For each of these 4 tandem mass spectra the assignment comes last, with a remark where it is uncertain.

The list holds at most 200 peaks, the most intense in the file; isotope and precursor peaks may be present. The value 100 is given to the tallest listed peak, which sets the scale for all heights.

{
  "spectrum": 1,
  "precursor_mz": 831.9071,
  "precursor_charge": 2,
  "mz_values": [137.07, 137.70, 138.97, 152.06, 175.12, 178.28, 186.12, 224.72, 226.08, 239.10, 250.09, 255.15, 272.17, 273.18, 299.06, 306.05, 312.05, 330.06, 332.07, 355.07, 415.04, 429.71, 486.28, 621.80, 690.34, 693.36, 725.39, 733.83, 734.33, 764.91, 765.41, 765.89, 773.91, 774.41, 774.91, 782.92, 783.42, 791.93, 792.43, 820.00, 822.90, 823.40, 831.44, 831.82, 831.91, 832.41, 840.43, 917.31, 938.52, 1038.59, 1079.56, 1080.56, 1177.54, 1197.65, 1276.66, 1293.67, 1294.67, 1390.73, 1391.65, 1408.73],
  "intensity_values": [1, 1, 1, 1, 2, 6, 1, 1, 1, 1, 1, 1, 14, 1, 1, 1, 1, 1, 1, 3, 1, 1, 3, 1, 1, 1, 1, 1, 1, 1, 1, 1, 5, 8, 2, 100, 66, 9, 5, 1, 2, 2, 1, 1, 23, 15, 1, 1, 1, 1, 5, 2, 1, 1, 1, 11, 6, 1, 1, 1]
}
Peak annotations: nothing assigned
Leading candidate: none found

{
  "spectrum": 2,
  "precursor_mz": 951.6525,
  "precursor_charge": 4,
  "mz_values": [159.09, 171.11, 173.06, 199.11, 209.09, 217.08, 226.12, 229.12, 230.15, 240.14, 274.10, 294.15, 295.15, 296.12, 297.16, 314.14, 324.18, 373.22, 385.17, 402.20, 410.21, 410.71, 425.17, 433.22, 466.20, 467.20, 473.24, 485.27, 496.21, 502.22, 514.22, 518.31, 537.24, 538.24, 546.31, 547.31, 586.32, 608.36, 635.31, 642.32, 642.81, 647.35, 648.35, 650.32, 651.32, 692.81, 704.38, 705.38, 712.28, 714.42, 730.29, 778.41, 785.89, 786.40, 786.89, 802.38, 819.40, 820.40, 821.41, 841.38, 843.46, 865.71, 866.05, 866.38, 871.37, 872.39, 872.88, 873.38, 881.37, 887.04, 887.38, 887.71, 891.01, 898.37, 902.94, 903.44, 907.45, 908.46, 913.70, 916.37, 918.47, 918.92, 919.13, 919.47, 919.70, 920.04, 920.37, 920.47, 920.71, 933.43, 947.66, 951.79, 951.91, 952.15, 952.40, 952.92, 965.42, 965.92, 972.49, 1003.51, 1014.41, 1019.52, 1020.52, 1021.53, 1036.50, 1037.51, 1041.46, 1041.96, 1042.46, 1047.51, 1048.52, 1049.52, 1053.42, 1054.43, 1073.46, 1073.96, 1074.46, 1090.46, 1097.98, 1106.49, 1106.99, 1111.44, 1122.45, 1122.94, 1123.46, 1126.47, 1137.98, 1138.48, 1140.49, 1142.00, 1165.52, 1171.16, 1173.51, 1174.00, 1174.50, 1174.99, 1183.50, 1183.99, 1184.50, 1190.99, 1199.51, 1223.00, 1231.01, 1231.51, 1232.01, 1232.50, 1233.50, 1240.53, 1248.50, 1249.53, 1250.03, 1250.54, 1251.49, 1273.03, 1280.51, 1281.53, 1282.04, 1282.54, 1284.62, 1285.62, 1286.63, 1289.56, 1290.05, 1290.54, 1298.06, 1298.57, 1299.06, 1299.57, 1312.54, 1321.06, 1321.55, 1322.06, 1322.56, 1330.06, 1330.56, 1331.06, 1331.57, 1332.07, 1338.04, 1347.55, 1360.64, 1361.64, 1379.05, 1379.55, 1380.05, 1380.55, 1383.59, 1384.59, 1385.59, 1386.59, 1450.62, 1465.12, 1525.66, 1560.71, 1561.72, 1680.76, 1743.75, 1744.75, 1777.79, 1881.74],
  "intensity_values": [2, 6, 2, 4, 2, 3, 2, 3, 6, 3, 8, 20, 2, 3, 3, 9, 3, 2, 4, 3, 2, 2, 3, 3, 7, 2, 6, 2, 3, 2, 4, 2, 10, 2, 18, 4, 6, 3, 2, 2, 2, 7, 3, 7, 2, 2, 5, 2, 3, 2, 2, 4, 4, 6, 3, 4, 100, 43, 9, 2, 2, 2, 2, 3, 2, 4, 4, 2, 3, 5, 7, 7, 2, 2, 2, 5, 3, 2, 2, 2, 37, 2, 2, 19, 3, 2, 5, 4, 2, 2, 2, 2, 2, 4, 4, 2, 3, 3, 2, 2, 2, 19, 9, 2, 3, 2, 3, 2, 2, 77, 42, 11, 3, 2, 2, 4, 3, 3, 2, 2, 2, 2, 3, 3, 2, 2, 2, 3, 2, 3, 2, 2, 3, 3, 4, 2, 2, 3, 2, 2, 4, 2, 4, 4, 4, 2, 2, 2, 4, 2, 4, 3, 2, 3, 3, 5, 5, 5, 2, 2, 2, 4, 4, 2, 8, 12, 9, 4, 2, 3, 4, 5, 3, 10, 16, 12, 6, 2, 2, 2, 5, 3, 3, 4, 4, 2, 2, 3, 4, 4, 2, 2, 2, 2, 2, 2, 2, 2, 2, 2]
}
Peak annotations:
immonium W: 159.09
PT-CO internal: 171.11
GD internal: 173.06
PT internal: 199.11
TD internal: 217.08
VE internal: 229.12
y2-CH4SO: 230.15
TGD internal: 274.10
y2: 294.15
y2 isotope: 295.15
PTD-H2O internal: 296.12
PTD internal: 314.14
b5(2+): 324.18
PTDA internal: 385.17
y4-CH4SO: 402.20
b7(2+): 410.21
b7(2+) isotope: 410.71
b3: 433.22
y4: 466.20
y4 isotope: 467.20
y5-CH4SO: 473.24
PTDAE internal: 514.22
a4: 518.31
y5: 537.24
y5 isotope: 538.24
b4: 546.31
b4 isotope: 547.31
y6-CH4SO: 586.32
b5: 647.35
b5 isotope: 648.35
y6: 650.32
y6 isotope: 651.32
b6: 704.38
b6 isotope: 705.38
y7-CH4SO: 714.42
y7: 778.41
b7-NH3: 802.38
b7: 819.40
b7 isotope: 820.40
b7 2nd isotope: 821.41
y8-CH4SO: 843.46
y15-H3PO4(2+): 872.39
y15-H3PO4(2+) isotope: 872.88
y15-H3PO4(2+) 2nd isotope: 873.38
y8: 907.45
y8 isotope: 908.46
b8: 918.47
b8 isotope: 919.47
y23(3+): 919.70
y23(3+) isotope: 920.04
y23(3+) 2nd isotope: 920.37
y23(3+) 3rd isotope: 920.71
y16-H3PO4(2+): 965.42
y16-H3PO4(2+) isotope: 965.92
y9-CH4SO: 972.49
y16(2+): 1014.41
a9: 1019.52
a9 isotope: 1020.52
a9 2nd isotope: 1021.53
y9: 1036.50
y9 isotope: 1037.51
b18-H2O(2+): 1041.46
b18-H2O(2+) isotope: 1041.96
b18-H2O(2+) 2nd isotope: 1042.46
b9: 1047.51
b9 isotope: 1048.52
b9 2nd isotope: 1049.52
y18-H3PO4(2+): 1073.46
y18-H3PO4(2+) isotope: 1073.96
y18-H3PO4(2+) 2nd isotope: 1074.46
y18-CH4SO(2+): 1090.46
y18(2+): 1122.45
y18(2+) isotope: 1122.94
y18(2+) 2nd isotope: 1123.46
y19-H3PO4(2+): 1137.98
y19-H3PO4(2+) isotope: 1138.48
y21-H3PO4(2+): 1231.01
y21-H3PO4(2+) isotope: 1231.51
y21-H3PO4(2+) 2nd isotope: 1232.01
y21-H3PO4(2+) 3rd isotope: 1232.50
y22-H3PO4(2+): 1281.53
y22-H3PO4(2+) isotope: 1282.04
y22-H3PO4(2+) 2nd isotope: 1282.54
y23-H3PO4(2+): 1330.06
y23-H3PO4(2+) isotope: 1330.56
y23-H3PO4(2+) 2nd isotope: 1331.06
y23-H3PO4(2+) 3rd isotope: 1331.57
b12: 1360.64
b12 isotope: 1361.64
y23(2+): 1379.05
y23(2+) isotope: 1379.55
y23(2+) 2nd isotope: 1380.05
y23(2+) 3rd isotope: 1380.55
b14: 1560.71
b14 isotope: 1561.72
y15-H3PO4: 1743.75
y15-H3PO4 isotope: 1744.75
Leading candidate: REFITGDVEPTDAESEWHS[Phospho]ENEEEEKLAGDM[Oxidation]K (fairly high, 90%); or REFITGDVEPTDAES[Phospho]EWHSENEEEEKLAGDM[Oxidation]K (very low, 10%)
Too few site-determining ions to place the modification firmly.
Monoisotopic mass: 3802.5829 Da
Error: -0.5 ppm
Share of listed intensity explained: 72%

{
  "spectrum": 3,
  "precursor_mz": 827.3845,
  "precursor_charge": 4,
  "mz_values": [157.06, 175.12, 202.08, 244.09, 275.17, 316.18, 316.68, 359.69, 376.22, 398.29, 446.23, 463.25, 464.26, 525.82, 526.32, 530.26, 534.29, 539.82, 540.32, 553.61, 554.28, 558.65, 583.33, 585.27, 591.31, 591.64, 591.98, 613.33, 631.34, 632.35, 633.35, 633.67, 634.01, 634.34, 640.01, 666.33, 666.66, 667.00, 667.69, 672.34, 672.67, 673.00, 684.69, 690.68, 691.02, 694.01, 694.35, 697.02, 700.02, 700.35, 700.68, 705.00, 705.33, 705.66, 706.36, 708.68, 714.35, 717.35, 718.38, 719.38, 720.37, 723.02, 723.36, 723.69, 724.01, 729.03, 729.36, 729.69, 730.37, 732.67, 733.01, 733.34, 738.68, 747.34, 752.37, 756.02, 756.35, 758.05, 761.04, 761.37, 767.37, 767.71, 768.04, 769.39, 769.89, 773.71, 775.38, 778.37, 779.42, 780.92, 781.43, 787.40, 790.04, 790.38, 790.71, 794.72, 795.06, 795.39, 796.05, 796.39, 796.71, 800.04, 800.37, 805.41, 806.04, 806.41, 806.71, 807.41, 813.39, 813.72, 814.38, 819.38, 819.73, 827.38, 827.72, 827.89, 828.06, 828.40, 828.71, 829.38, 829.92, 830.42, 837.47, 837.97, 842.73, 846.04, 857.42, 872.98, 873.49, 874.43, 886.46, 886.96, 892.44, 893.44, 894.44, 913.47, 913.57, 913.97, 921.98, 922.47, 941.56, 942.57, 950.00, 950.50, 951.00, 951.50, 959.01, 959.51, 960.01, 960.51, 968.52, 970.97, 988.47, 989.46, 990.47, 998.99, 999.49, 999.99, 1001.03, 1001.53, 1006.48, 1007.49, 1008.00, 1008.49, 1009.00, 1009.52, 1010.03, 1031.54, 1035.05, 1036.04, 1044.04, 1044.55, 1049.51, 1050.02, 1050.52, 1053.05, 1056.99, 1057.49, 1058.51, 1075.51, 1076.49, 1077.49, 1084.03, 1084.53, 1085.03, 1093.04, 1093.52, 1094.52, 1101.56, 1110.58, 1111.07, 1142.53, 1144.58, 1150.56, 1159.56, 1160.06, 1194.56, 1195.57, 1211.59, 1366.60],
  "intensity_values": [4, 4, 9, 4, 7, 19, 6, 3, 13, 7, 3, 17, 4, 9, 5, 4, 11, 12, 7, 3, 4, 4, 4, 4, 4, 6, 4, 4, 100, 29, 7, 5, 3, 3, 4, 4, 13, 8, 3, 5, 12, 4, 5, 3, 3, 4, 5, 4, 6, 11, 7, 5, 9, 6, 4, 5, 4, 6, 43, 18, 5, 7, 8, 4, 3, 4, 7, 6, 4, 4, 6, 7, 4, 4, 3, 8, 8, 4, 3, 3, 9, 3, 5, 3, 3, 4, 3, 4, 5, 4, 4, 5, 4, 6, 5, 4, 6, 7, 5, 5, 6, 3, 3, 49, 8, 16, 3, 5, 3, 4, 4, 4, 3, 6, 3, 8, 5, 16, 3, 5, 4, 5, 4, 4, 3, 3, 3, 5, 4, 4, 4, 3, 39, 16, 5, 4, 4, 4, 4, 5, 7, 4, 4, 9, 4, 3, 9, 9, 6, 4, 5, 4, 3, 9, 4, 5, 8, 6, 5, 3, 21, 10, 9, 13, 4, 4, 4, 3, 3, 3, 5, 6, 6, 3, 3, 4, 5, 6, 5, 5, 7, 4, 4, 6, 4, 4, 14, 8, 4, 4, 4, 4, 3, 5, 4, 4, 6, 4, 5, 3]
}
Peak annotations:
SN internal: 202.08
AGD internal: 244.09
y3: 275.17
y7(2+): 316.18
y7(2+) isotope: 316.68
y8(2+): 359.69
y4: 376.22
b3: 398.29
y5-NH3: 446.23
y5: 463.25
y5 isotope: 464.26
y6: 534.29
b9(2+): 539.82
b9(2+) isotope: 540.32
b10(2+): 583.33
y7-H2O: 613.33
y7: 631.34
y7 isotope: 632.35
y7 2nd isotope: 633.35
y7 3rd isotope: 634.34
b18(3+): 705.00
b18(3+) isotope: 705.33
b18(3+) 2nd isotope: 705.66
y8: 718.38
y8 isotope: 719.38
y8 2nd isotope: 720.37
b19(3+): 738.68
y9-H2O: 787.40
y9: 805.41
y9 isotope: 806.41
y9 2nd isotope: 807.41
parent(4+): 827.38
b14-H3PO4(2+): 829.92
b14-H3PO4(2+) isotope: 830.42
y10-H2O: 874.43
b15-H3PO4(2+): 886.46
b15-H3PO4(2+) isotope: 886.96
y10: 892.44
y10 isotope: 893.44
y10 2nd isotope: 894.44
a8: 913.57
b16-H3PO4(2+): 921.98
b16-H3PO4(2+) isotope: 922.47
b8: 941.56
b8 isotope: 942.57
b16(2+): 970.97
y11-H2O: 988.47
y11-NH3: 989.46
y11-NH3 isotope: 990.47
y11: 1006.48
y11 isotope: 1007.49
b18-H3PO4(2+): 1008.00
b18-H3PO4(2+) isotope: 1008.49
b18-H3PO4(2+) 2nd isotope: 1009.00
b18-H3PO4(2+) 3rd isotope: 1009.52
b18(2+): 1056.99
b18(2+) isotope: 1057.49
y12-H2O: 1075.51
y12-NH3: 1076.49
y12-NH3 isotope: 1077.49
y12: 1093.52
y12 isotope: 1094.52
y13: 1194.56
y13 isotope: 1195.57
Leading candidate: LKRPTPTFHSS[Phospho]RTS[Phospho]LAGDTSNSSSPASTGAK (very low, 30%); or LKRPTPTFHS[Phospho]S[Phospho]RTSLAGDTSNSSSPASTGAK (very low, 15%); or LKRPTPTFHS[Phospho]SRTS[Phospho]LAGDTSNSSSPASTGAK (very low, 15%); or LKRPTPTFHSSRT[Phospho]S[Phospho]LAGDTSNSSSPASTGAK (very low, 15%)
Too few site-determining ions to place the modification firmly.

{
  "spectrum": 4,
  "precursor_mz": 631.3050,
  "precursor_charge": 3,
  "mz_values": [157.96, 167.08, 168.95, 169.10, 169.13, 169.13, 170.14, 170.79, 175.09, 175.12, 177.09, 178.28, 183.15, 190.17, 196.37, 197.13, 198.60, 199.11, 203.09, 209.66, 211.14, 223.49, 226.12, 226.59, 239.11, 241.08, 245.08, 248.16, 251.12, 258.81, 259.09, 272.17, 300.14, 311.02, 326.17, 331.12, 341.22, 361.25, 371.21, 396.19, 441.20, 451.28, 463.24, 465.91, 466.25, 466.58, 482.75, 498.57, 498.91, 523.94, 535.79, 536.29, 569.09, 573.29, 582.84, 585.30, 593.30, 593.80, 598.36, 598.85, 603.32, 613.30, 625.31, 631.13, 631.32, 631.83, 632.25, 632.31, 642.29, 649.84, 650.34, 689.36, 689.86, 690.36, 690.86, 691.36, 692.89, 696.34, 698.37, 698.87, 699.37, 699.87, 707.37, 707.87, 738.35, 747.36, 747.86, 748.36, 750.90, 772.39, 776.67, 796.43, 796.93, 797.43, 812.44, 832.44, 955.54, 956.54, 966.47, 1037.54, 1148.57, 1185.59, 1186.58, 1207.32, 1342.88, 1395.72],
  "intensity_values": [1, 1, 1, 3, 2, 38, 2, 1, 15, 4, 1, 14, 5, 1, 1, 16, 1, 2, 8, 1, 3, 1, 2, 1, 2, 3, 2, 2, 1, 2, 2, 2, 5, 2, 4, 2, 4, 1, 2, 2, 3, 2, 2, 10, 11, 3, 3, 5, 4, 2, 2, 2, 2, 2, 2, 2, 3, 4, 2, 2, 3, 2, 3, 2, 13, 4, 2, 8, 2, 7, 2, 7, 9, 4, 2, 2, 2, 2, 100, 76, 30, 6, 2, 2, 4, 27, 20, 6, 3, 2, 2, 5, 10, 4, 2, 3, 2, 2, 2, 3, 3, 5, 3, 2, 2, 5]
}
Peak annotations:
AP internal: 169.10
PV-CO internal: 169.13
PV-CO internal isotope: 170.14
a2: 175.09
PL-CO internal: 183.15
PV internal: 197.13
b2: 203.09
PL internal: 211.14
y2: 248.16
b3: 300.14
PLD internal: 326.17
y3: 361.25
PLDD internal: 441.20
y10-H3PO4(2+): 535.79
y10-H3PO4(2+) isotope: 536.29
y11-H3PO4(2+): 593.30
y11-H3PO4(2+) isotope: 593.80
y6-H3PO4: 598.36
y11(2+): 642.29
y12-H3PO4(2+): 649.84
y12-H3PO4(2+) isotope: 650.34
y6: 696.34
y13-H3PO4(2+): 698.37
y13-H3PO4(2+) isotope: 698.87
y13-H3PO4(2+) 2nd isotope: 699.37
y13-H3PO4(2+) 3rd isotope: 699.87
y13-H2O(2+): 738.35
y13(2+): 747.36
y13(2+) isotope: 747.86
y13(2+) 2nd isotope: 748.36
y15-H3PO4(2+): 796.43
y9-H3PO4: 955.54
y9-H3PO4 isotope: 956.54
y11-H3PO4: 1185.59
y11-H3PO4 isotope: 1186.58
y13-H3PO4: 1395.72
Leading candidate: MAPVPLDDSNRPAS[Phospho]LTK (fairly high, 95%)
Monoisotopic mass: 1890.8911 Da
Error: +1.1 ppm
Share of listed intensity explained: 66%

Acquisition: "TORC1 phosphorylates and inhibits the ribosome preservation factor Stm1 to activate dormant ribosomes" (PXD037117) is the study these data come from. Organisms in this study: Saccharomyces cerevisiae and Homo sapiens. Mass spectrometer: Orbitrap Fusion Lumos.